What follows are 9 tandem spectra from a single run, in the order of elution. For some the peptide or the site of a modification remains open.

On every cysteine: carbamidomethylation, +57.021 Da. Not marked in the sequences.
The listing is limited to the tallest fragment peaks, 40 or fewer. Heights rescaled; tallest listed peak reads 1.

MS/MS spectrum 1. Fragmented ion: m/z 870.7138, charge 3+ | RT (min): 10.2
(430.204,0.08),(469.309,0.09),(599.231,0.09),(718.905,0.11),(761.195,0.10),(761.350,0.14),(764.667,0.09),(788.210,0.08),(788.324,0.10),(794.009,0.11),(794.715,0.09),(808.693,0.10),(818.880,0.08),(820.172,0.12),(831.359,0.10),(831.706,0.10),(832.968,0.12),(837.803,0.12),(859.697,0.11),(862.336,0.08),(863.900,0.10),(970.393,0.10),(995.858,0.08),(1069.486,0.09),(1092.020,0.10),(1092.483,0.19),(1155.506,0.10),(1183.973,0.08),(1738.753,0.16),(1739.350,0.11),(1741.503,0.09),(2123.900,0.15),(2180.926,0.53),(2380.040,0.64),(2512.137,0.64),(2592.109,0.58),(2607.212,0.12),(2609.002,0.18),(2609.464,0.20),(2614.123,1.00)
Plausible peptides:
  TEAQGEEDDAEGQDQDKKS(+79.97)PKPK	0.60
  another sequence or form	0.40
Observed mass: 2609.120 Da
Peaks accounted for:
mz,ion
469.309,y4
599.231,b6-17
794.009,y21(3+)
1183.973,b21(2+)
2123.900,y18
2180.926,y19
2380.040,y21

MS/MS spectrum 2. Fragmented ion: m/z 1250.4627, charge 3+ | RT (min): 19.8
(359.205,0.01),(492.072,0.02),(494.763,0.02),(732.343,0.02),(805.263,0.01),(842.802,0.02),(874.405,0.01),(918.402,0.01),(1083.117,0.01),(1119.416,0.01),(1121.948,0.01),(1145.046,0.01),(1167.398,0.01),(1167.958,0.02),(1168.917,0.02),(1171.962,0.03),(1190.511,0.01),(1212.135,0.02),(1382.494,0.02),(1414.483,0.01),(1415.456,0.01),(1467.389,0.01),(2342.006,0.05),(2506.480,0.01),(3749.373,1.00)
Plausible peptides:
  NS(+79.97)CQDSEADEETS(+79.97)PGFDEQEDGSSSQTANKPSR	0.25
  NSCQDS(+79.97)EADEETS(+79.97)PGFDEQEDGSSSQTANKPSR	0.20
  NSCQDSEADEET(+79.97)S(+79.97)PGFDEQEDGSSSQTANKPSR	0.05
  another sequence or form	0.50
Same sequence; the site is what is uncertain.
Observed mass: 3748.366 Da
Peaks accounted for for the leading candidate:
mz,ion
359.205,y3
494.763,y9(2+)
732.343,y14(2+)
918.402,y17(2+)
3749.373,p

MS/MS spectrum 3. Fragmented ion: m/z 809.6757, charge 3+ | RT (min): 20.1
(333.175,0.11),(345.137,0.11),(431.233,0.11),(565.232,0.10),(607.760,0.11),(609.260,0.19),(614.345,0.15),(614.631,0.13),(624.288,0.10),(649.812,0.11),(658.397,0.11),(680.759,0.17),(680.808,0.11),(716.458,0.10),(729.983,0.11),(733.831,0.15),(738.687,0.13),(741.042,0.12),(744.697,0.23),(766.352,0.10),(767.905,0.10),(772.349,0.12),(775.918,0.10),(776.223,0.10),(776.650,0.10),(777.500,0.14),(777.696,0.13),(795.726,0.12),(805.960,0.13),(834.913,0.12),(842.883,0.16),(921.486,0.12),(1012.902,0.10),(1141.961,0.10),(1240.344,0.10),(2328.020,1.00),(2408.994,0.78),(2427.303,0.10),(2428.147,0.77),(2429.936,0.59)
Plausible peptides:
  IREEELCHHS(+79.97)SSST(+79.97)PLAADK	0.15
  IREEELCHHSS(+79.97)SST(+79.97)PLAADK	0.15
  IREEELCHHS(+79.97)SSS(+79.97)TPLAADK	0.10
  IREEELCHHSS(+79.97)SS(+79.97)TPLAADK	0.05
  another sequence or form	0.55
Same sequence; the site is what is uncertain.
Observed mass: 2426.005 Da
Peaks accounted for for the leading candidate:
mz,ion
333.175,y3
614.345,y6
680.759,y12(2+)
680.808,b11-98(2+)

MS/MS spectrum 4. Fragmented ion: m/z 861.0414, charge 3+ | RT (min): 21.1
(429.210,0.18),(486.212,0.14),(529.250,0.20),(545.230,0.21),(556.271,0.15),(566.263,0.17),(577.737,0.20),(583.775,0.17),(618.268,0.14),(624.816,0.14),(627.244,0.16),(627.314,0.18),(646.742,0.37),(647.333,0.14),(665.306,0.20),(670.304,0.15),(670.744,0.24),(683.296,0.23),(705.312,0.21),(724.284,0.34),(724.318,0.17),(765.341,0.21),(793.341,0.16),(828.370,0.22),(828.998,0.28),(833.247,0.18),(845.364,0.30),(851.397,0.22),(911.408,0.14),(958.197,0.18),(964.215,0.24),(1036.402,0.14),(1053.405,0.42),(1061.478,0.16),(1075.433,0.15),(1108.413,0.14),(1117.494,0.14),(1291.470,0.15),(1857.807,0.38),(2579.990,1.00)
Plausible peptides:
  KSEDGTPAEDGTPAATGGSQPPS(+79.97)MGR	0.60
  another sequence or form	0.40
Observed mass: 2580.102 Da
Peaks accounted for:
mz,ion
529.250,y5-98
577.737,y11(2+)
618.268,b6
627.244,y5
705.312,b15-18(2+)
724.284,y6
793.341,b17(2+)
828.370,p-98(3+)
1036.402,y10-17
1053.405,y10
1857.807,b20

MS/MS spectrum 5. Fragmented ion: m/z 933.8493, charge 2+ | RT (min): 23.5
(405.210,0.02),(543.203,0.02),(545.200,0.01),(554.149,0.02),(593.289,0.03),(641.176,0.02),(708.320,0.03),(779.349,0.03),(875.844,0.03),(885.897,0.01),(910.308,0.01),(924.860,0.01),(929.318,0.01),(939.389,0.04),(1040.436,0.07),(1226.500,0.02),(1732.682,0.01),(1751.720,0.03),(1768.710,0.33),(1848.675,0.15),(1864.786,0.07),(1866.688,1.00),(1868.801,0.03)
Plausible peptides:
  S(+79.97)PSSDSWTCADTSTER	0.65
  SPS(+79.97)SDSWTCADTSTER	0.15
  SPSS(+79.97)DSWTCADTSTER	0.15
Same sequence; the site is what is uncertain.
Protein match: ADP-ribosylation factor GTPase-activating protein 1 (ARFGAP1, Q8N6T3)
Observed mass: 1865.684 Da
Peaks accounted for for the leading candidate:
mz,ion
405.210,y3
543.203,b6-98
554.149,b5
593.289,y5
641.176,b6
708.320,y6
779.349,y7
910.308,b8-18
939.389,y8
1040.436,y9
1226.500,y10
1866.688,p

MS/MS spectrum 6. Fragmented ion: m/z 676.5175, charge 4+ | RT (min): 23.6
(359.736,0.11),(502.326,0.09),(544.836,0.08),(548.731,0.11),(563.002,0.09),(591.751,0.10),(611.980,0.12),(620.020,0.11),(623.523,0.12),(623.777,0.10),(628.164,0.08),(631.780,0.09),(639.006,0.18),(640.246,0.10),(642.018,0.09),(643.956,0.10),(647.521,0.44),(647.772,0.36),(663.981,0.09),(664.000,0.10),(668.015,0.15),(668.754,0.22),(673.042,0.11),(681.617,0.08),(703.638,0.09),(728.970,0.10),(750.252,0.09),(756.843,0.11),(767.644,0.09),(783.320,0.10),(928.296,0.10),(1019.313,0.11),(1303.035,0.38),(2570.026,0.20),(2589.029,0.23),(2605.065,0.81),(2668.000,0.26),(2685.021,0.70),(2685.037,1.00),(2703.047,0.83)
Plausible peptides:
  QNGS(+79.97)NDSDRYSDNEEDS(+79.97)KIELK	0.10
  QNGSNDSDRY(+79.97)SDNEEDS(+79.97)KIELK	0.10
  QNGSNDS(+79.97)DRYSDNEEDS(+79.97)KIELK	0.10
  QNGSNDSDRYS(+79.97)DNEEDS(+79.97)KIELK	0.05
  another sequence or form	0.65
Same sequence; the site is what is uncertain.
Observed mass: 2702.041 Da
Peaks accounted for for the leading candidate:
mz,ion
502.326,y4
2703.047,p

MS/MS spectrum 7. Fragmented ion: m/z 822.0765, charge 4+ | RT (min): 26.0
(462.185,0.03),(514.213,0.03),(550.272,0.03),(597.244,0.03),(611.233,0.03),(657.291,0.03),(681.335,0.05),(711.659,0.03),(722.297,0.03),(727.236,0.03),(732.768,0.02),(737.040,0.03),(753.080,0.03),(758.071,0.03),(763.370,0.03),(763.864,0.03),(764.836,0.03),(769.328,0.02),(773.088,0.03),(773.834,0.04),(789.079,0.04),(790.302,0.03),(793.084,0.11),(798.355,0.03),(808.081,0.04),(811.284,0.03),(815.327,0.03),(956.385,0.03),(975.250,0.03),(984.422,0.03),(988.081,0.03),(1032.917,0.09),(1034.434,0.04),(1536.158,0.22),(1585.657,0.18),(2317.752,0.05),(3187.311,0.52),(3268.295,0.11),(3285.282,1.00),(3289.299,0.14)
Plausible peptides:
  KPHDCESS(+79.97)TVSEEDY(+79.97)FSSHRDELQSR	0.20
  KPHDCES(+79.97)STVSEEDY(+79.97)FSSHRDELQSR	0.20
  KPHDCESS(+79.97)TVS(+79.97)EEDYFSSHRDELQSR	0.05
  another sequence or form	0.55
Same sequence; the site is what is uncertain.
Observed mass: 3284.277 Da
Peaks accounted for for the leading candidate:
mz,ion
462.185,b8-98(2+)
611.233,b10(2+)
681.335,y11(2+)
1032.917,y16(2+)
3285.282,p

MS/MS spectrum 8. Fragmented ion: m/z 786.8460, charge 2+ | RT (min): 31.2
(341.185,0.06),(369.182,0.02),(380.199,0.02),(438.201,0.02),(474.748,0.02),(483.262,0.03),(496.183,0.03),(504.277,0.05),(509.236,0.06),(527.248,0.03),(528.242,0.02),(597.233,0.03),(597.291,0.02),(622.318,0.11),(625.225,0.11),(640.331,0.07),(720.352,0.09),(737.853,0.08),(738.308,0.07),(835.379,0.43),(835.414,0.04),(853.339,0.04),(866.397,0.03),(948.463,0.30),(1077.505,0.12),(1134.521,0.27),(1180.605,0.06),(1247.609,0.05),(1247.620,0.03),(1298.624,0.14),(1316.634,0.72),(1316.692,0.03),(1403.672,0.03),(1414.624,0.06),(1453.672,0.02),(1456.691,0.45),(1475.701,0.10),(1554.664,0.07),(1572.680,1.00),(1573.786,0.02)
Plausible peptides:
  ASS(+79.97)LGEIDESSELR	0.90
  AS(+79.97)SLGEIDESSELR	0.05
Same sequence; the site is what is uncertain.
Protein match: Serine/threonine-protein kinase N2 (PKN2, Q16513)
Observed mass: 1571.677 Da
Peaks accounted for for the leading candidate:
mz,ion
341.185,b4-98
496.183,b5
504.277,y4
527.248,b6-98
625.225,b6
640.331,b7-98
720.352,y6
737.853,p-98(2+)
738.308,b7
835.379,y7
853.339,b8
948.463,y8
1077.505,y9
1134.521,y10
1247.609,y11
1316.634,y12-98
1403.672,y13-98
1414.624,y12
1572.680,p

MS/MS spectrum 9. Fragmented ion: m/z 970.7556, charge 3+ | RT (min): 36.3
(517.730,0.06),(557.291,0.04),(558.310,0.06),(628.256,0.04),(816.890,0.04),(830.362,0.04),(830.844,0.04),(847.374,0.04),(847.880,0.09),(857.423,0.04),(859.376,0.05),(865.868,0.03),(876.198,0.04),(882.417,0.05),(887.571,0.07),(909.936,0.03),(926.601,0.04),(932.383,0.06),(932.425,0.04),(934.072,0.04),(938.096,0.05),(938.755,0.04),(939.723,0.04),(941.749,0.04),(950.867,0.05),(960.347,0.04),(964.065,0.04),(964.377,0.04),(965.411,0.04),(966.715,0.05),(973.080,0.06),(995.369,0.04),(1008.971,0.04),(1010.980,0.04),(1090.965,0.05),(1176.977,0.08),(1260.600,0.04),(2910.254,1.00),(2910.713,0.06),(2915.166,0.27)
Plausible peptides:
  SFGTRPLSSGFS(+79.97)PEEAQQQDEEFEK	0.35
  S(+79.97)FGTRPLSSGFSPEEAQQQDEEFEK	0.15
  SFGTRPLS(+79.97)SGFSPEEAQQQDEEFEK	0.05
  SFGTRPLSS(+79.97)GFSPEEAQQQDEEFEK	0.05
  another sequence or form	0.40
Same sequence; the site is what is uncertain.
Observed mass: 2909.245 Da
Peaks accounted for for the leading candidate:
mz,ion
517.730,y8-18(2+)
816.890,b16-98(2+)
830.362,b15(2+)
865.868,b16(2+)
938.096,p-98(3+)
941.749,y24(3+)
1008.971,b19-98(2+)
2910.254,p

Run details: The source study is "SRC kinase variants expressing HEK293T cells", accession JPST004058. Sampled organism(s): Homo sapiens. Sample conditions: strain: HEK293T; material: cell lysate; extract: TiO2 phosphopeptide enrichment; genotype: GFP only (control). Proteins were subjected to digestion with trypsin.